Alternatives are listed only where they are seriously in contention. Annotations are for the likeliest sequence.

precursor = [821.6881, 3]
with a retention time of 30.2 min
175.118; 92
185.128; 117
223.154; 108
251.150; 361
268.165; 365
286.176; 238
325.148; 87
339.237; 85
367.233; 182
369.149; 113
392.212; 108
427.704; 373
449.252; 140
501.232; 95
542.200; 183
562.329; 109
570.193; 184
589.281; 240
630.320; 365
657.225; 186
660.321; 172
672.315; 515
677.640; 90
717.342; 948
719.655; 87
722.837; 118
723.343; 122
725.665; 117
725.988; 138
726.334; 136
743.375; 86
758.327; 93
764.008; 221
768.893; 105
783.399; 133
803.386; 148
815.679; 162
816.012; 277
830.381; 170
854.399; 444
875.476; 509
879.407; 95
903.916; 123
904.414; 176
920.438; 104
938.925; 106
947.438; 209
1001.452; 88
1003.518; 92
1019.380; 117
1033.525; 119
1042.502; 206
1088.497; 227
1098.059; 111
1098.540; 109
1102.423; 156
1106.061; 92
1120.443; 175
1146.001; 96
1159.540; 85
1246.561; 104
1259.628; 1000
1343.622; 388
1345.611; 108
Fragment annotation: {"y1": 175.118, "y6": 589.281, "y7": 660.321, "y8": 717.342, "y9": 854.399, "y9^2": 427.704, "y10^2": 501.232, "y11": 1088.497, "y12": 1159.540, "y13": 1246.561, "y14": 1343.622, "y14^2": 672.315, "y15^2": 722.837, "y17^2": 830.381, "y18^2": 903.916, "y19^2": 947.438, "y22^3": 725.665, "b10": 1120.443, "y19-17^2": 938.925, "b10-18": 1102.423, "precursor-18^3": 815.679, "precursor-17^3": 816.012, "internal SGHS": 369.149, "y15^2 iso1": 723.343, "y18^2 iso1": 904.414}
Peptide: [+43.0058]-MNSGHSFSQTPSASFHGAGGGWGR (prob. 0.90)
Theoretical neutral mass: 2462.0570 Da
Precursor error: -5.9 ppm
Share of listed intensity explained: 45%
Cleavages seen: 15 of 23
Protein match: Keratin, type I cytoskeletal 23 (KRT23, Q9C075)
Species: Homo sapiens

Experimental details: Source species: Homo sapiens. Ions fragmented via HCD.